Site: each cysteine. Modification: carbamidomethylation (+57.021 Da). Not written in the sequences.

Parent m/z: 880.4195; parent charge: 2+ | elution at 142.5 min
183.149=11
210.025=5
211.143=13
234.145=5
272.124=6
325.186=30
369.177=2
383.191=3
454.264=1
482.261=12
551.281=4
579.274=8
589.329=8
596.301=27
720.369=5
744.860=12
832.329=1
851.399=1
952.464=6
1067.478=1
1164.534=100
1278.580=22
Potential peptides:
  VGDPLNPDTMMGAQVSK (confidence 99%)
Modifications: none | Molecular formula: C73H122N20O26S2 | Theoretical neutral mass: 1758.8281 Da | Error: -2.0 ppm | Matched intensity: 96% | Backbone bonds with an ion: 10 of 16 | From protein: Aldehyde dehydrogenase (aldA, Q88K06) | Species: Pseudomonas putida | Measured neutral mass: 1758.824 Da
Annotated peaks:
* 1164.534 = y_11
* 325.186 = PLN internal
* 596.301 = b_6
* 1278.580 = y_12
* 211.143 = PL internal
* 482.261 = b_5
* 744.860 = y_14(2+)
* 183.149 = PL-CO internal
* 579.274 = b_6-NH3
* 589.329 = y_6
* 952.464 = y_9
* 272.124 = b_3
* 234.145 = y_2
* 720.369 = y_7
* 383.191 = GDPL internal
* 369.177 = b_4
* 454.264 = a_5
* 1067.478 = y_10
* 851.399 = y_8

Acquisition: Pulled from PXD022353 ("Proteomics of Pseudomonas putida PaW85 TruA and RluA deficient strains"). The sample analysed here came from Pseudomonas putida KT2440. Sample details: strain: PaW85 (KT2440 isogenic); material: whole cells; genotype: wild type; medium: M9 glucose + casamino acids; time: mid-log phase. The proteins were cleaved with trypsin. Mass spectrometer: LTQ Orbitrap XL.